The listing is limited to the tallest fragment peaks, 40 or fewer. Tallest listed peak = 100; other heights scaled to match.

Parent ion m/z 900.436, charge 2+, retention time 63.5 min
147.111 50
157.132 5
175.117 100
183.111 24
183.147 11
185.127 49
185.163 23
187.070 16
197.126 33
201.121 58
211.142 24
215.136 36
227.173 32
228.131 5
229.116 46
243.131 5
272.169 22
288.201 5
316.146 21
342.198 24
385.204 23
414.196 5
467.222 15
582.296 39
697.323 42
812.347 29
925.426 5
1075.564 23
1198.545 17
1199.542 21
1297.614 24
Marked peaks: 175.117 [y1 +R], 272.169 [y2 +P], 582.296 [y4 +FY], 697.323 [y5 +N[+0.9840]], 812.347 [y6 +N[+0.9840]], 925.426 [y7 +L], 1198.545 [y9 +C[+57.0215]L], 1297.614 [y10 +V], 342.198 [internal-LLN[+0.9840]], 1199.542 [y9 iso1]
Best candidate: SGTASVVC[+57.0215]LLN[+0.9840]N[+0.9840]FYPR
Reliability: very high, 99%
Modified residues: carbamidomethylation on C8, deamidation on N11 and deamidation on N12
Molecular formula: C79H122N20O26S
Calculated monoisotopic mass: 1798.8560 Da
Share of listed intensity explained: 39%
Bond coverage: 8 of 15
Stretches of unproven order: S1-V6, C8-L9, F13-Y14

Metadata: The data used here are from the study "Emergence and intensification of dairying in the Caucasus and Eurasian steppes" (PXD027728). Source species: Homo sapiens. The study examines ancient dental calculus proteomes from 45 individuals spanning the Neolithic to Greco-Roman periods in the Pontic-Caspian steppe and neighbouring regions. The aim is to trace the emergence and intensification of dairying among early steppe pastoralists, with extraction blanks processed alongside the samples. The sample: material: dental calculus. Proteins were subjected to digestion with trypsin. What were the spectra measured on? Q Exactive.